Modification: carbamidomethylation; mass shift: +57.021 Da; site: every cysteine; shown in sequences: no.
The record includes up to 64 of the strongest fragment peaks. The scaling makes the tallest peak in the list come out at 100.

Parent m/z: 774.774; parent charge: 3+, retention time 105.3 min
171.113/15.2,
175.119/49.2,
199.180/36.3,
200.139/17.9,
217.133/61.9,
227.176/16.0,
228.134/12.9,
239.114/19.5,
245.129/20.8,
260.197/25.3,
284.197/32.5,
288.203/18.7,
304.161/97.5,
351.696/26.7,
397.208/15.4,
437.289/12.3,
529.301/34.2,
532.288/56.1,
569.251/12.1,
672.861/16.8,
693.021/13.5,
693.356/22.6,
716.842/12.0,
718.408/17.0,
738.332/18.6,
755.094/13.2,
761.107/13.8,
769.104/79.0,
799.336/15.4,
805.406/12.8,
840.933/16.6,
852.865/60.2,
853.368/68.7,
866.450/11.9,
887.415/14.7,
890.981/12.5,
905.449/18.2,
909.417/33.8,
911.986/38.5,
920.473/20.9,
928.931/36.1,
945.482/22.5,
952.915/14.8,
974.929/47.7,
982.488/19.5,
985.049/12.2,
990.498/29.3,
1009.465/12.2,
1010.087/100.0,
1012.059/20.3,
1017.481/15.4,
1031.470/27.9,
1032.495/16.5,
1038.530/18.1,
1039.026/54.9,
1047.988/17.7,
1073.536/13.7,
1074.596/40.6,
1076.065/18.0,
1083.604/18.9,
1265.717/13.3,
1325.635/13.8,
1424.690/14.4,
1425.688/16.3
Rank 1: GILAKPLREGTEIIERLEER, probability 90%
Elemental formula: C101H176N30O32
Bond coverage: 7 of 19
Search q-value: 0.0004
Protein match: DNA-directed RNA polymerase subunit beta' (rpoC, A0ABM5M3F4)
Location: 823-842
Protein's organism: Bacillus atrophaeus
Neutral mass: 2321.300 Da
What each peak is: 175.119 [y1]; 304.161 [y2]; 351.696 [y5 2+]; 529.301 [y8 2+]; 672.861 [y11 2+]; 171.113 [b2]; 284.197 [b3]; 1265.717 [b12]; 1010.087 [b18 2+]; 1074.596 [b19 2+]; 911.986 [y15-NH3 2+]; 769.104 [prec-NH3 3+]

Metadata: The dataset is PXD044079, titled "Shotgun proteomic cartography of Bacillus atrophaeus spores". The sample comes from Bacillus atrophaeus ATCC 9372. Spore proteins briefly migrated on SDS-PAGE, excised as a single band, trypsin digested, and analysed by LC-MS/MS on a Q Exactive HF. The sample: strain: ATCC 9372; material: spores; extract: SDS-PAGE single band, trypsin digest. Cleaved with trypsin. MS/MS acquired on Q Exactive HF.